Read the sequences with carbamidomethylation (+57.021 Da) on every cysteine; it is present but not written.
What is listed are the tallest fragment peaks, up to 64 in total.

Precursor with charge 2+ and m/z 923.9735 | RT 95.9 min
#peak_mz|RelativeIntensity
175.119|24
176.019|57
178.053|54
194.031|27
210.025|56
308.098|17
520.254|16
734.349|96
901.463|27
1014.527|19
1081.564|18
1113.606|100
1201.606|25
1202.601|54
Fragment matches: 175.119 y1 +R; 1014.527 y11; 1113.606 y12 +V; 520.254 b4; 734.349 b6 +VD
Peptide call: YRAEVDVGGPLSASGNVR
P(correct): 0.60
Alternative assignments: nothing close

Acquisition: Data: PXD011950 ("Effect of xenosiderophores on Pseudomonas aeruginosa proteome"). organism=Pseudomonas aeruginosa PAO1. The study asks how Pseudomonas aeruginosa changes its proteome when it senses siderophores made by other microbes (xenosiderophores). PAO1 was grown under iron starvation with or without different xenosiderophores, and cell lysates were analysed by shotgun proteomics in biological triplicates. Conditions of this sample: strain: PAO1; material: cell lysate; medium: iron-starvation medium. The proteins underwent trypsin digestion. The data come from Q Exactive.